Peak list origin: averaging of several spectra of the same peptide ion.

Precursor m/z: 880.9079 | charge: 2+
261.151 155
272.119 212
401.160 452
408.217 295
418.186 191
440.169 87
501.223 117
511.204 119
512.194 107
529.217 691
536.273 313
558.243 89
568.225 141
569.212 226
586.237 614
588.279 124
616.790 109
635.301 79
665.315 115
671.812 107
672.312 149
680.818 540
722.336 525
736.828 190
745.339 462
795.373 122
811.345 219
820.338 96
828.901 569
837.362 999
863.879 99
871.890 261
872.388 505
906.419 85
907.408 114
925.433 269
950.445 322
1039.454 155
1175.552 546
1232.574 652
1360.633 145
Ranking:
#1 DGVEQGPQIDGEQFNK | 99%
Calculated monoisotopic mass: 1759.8013 Da
Residues the ladder does not order: D1-V3, P7-Q8, N15-K16
Marked peaks: 261.151 [y2] | 408.217 [y3] | 536.273 [y4] | 665.315 [y5] | 722.336 [y6] | 837.362 [y7] | 950.445 [y8] | 1175.552 [y10] | 588.279 [y10^2+] | 1232.574 [y11] | 616.790 [y11^2+] | 1360.633 [y12] | 680.818 [y12^2+] | 745.339 [y13^2+] | 272.119 [b3] | 401.160 [b4] | 529.217 [b5] | 586.237 [b6] | 811.345 [b8] | 1039.454 [b10] | 820.338 [y7-NH3] | 671.812 [y12-H2O^2+] | 672.312 [y12-NH3^2+] | 736.828 [y13-NH3^2+] | 511.204 [b5-H2O] | 512.194 [b5-NH3] | 568.225 [b6-H2O] | 569.212 [b6-NH3] | 906.419 [b9-H2O] | 907.408 [b9-NH3] | 501.223 [a5] | 558.243 [a6] | 871.890 [parent-H2O^2+] | 872.388 [parent-NH3^2+]

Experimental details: Sampled organism(s): Zea mays. Fragmented by CID.